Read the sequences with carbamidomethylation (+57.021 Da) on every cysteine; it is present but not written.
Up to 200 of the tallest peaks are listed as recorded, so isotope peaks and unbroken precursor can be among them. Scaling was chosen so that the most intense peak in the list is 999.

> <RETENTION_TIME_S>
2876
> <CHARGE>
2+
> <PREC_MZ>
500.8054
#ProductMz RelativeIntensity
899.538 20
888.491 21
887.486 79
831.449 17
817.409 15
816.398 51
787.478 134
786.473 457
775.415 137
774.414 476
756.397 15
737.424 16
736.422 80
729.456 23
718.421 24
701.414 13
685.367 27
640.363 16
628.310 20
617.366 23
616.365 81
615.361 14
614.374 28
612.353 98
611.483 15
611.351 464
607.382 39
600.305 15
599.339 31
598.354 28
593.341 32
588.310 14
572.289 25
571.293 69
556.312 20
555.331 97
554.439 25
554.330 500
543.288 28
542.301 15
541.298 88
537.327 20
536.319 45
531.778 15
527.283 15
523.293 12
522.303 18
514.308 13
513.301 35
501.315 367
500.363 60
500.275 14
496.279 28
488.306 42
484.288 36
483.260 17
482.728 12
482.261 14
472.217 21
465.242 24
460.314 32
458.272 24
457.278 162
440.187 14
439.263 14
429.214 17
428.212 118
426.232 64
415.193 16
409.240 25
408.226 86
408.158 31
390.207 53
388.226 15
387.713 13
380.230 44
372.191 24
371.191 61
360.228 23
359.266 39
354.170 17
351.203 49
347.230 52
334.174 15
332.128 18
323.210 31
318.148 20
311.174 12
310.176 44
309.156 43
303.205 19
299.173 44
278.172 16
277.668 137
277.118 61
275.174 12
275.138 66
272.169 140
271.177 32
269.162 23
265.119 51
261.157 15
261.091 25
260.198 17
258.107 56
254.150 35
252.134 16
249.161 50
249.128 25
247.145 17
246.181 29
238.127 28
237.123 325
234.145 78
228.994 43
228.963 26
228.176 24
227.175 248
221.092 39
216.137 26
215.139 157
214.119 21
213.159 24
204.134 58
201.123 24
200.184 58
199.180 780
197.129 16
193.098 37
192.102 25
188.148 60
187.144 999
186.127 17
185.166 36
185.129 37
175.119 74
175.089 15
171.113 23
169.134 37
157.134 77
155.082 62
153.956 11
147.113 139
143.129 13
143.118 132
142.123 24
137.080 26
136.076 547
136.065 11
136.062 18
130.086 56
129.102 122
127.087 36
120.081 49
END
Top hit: TLGIQELVK
Reliability: firm
Chemical formula: C45H81N11O14
Stretches of unproven order: T1-L2
Fragment annotation: 129.10 [y1-H2O], 130.09 [y1-NH3], 147.11 [y1], 187.14 [a2], 188.15 [a2 isotope], 197.13 [b2-H2O], 215.14 [b2], 246.18 [y2], 254.15 [b3-H2O], 299.17 [internal GIQ], 359.27 [y3], 371.19 [internal IQE], 428.21 [internal GIQE], 429.21 [internal GIQE isotope], 488.31 [y4], 496.28 [b5-NH3], 513.30 [b5], 514.31 [b5 isotope], 598.35 [y5-H2O], 599.34 [y5-NH3], 616.37 [y5], 617.37 [y5 isotope], 729.46 [y6], 786.47 [y7], 787.48 [y7 isotope]

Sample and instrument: Sample details: organism: Metallosphaera javensis; material: whole cells; treatment: none (host monoculture). For digestion, trypsin was used. Spectra were recorded on Orbitrap Exploris 480 using HCD fragmentation.